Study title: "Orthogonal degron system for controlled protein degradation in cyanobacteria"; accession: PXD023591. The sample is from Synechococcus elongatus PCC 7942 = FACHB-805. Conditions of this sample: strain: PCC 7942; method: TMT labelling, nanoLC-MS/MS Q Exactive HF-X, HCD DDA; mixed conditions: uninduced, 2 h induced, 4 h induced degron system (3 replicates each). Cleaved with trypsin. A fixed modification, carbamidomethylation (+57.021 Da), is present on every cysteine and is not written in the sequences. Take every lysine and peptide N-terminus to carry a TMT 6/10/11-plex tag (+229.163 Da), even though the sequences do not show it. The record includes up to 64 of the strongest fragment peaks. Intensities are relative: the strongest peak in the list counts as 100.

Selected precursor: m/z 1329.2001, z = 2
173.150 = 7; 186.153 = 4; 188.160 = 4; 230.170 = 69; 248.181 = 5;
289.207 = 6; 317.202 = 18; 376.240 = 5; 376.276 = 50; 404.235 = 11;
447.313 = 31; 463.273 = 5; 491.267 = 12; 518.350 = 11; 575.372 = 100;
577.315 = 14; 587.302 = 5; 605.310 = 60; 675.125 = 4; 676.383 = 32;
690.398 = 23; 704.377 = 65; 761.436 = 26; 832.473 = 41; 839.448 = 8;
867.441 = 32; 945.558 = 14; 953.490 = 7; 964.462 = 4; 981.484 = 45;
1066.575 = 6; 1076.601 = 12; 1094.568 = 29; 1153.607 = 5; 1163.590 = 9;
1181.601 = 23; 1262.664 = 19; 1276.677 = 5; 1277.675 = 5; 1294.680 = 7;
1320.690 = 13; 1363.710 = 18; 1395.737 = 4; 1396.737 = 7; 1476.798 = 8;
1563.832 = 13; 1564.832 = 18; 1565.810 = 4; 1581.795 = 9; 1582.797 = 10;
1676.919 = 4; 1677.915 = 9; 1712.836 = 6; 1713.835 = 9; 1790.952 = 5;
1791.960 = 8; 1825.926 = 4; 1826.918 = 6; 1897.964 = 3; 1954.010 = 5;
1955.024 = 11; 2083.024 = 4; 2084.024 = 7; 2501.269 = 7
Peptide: SSSNVYNLSLTGEMIAADGAAK
Probability correct: 99%
Formula: C108[13C]8H191N27[15N]2O39S | Calculated monoisotopic mass: 2656.3784 Da | Mass error: +2.7 ppm | Residues the ladder does not order: G12-E13
Peaks accounted for: 230.170 is whole tag, 289.207 is a1, 317.202 is b1, 376.240 is a2, 376.276 is y1, 404.235 is b2, 447.313 is y2, 463.273 is a3, 491.267 is b3, 518.350 is y3, 575.372 is y4, 577.315 is a4, 587.302 is b4-H2O, 605.310 is b4, 676.383 is a5, 690.398 is y5, 704.377 is b5, 761.436 is y6, 832.473 is y7, 839.448 is a6, 867.441 is b6, 945.558 is y8, 953.490 is a7, 964.462 is b7-NH3, 981.484 is b7, 1066.575 is a8, 1076.601 is y9, 1094.568 is b8, 1153.607 is a9, 1163.590 is b9-H2O, 1181.601 is b9, 1262.664 is y11, 1276.677 is b10-H2O, 1277.675 is b10-H2O isotope, 1294.680 is b10, 1320.690 is parent-NH3 2+, 1363.710 is y12, 1395.737 is b11, 1396.737 is b11 isotope, 1476.798 is y13, 1563.832 is y14, 1564.832 is y14 isotope, 1581.795 is b13, 1582.797 is b13 isotope, 1676.919 is y15, 1712.836 is b14, 1713.835 is b14 isotope, 1790.952 is y16, 1791.960 is y16 isotope, 1825.926 is b15, 1826.918 is b15 isotope, 1954.010 is y17, 1955.024 is y17 isotope, 2083.024 is b18, 2084.024 is b18 isotope